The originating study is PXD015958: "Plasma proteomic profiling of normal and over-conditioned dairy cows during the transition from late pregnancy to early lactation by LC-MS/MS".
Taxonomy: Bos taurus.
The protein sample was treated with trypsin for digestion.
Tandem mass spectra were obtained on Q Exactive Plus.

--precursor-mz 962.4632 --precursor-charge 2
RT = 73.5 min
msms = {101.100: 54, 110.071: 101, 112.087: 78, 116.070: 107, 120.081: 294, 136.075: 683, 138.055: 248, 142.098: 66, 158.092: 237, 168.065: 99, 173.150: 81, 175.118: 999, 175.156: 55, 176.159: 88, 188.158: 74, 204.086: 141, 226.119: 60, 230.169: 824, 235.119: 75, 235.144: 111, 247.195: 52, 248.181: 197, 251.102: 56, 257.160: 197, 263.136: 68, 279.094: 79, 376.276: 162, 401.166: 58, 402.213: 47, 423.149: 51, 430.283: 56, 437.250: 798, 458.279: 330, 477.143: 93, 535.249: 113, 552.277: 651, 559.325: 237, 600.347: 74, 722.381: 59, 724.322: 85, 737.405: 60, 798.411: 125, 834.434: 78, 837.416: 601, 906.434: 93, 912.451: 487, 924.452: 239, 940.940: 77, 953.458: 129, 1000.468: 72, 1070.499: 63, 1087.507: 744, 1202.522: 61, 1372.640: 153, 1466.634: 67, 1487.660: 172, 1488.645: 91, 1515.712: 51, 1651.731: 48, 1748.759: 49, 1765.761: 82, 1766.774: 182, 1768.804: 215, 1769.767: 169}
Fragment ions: y1 +R = 175.118; y3 +YV = 437.250; y4 +D = 552.277; y6 +GD = 724.322; y8 +YL = 1000.468; y10 +DS = 1202.522; y12 +TY = 1466.634; b1 +[+229.1629]-K[+100.0160] = 458.279; b2 +T = 559.325; b3 +Y = 722.381; b4 +D = 837.416; b5 +S = 924.452; b6 +Y = 1087.507; b9 +LGD = 1372.640; b10 +D = 1487.660; y1-NH3 = 158.092; y2-NH3 = 257.160; y4-NH3 = 535.249; b5-H2O = 906.434; a1 = 430.283; precursor-H2O^2 = 953.458; int(YV-CO) = 235.144; int(SY) = 251.102; int(YV) = 263.136; int(YD) = 279.094; int(LGDD) = 401.166; Imm-R-NH3 = 112.087; Imm-Y = 136.075; intact tag = 230.169
Putative IDs:
#1 [+229.1629]-K[+100.0160]TYDSYLGDDYVR (prob. 90%)
Precursor error: +0.9 ppm; Backbone bonds with an ion: 10 of 12; Protein: Serotransferrin (TF, Q29443); Organism: Bos taurus; Neutral mass: 1922.912 Da; Residues whose order the peaks leave open: G8-D9, Y11-V12